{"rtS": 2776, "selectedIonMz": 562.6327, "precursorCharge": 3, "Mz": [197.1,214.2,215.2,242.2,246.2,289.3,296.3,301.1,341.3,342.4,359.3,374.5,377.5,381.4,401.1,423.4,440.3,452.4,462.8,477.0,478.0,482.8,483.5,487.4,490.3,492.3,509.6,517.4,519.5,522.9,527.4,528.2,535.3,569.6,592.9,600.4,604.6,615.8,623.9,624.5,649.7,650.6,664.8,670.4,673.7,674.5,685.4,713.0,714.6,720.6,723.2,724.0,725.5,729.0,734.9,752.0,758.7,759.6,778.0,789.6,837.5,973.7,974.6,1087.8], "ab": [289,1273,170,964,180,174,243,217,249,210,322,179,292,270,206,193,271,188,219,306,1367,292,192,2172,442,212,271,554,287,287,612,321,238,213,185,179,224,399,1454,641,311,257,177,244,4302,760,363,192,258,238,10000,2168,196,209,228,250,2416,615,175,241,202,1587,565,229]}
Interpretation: (+57.02)-IAVVC(+57.02)IPSEDELKR
ID confidence: fair
Could also be: n/a
Explained peaks: 789.6 -> y6, 973.7 -> y8, 487.4 -> y8^2+, 623.9 -> y10^2+, 673.7 -> y11^2+, 723.2 -> y12^2+, 758.7 -> y13^2+, 242.2 -> b2, 341.3 -> b3, 440.3 -> b4, 527.4 -> y4-18, 214.2 -> a2, 974.6 -> y8 13C

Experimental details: Species sampled: Drosophila melanogaster. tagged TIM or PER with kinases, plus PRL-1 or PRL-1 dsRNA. The sample: strain: S2; material: cells, immunoprecipitated gel band. Digestion protease: trypsin. Acquired on LTQ Orbitrap Elite with CID. Fragment tolerance: 0.5 m/z.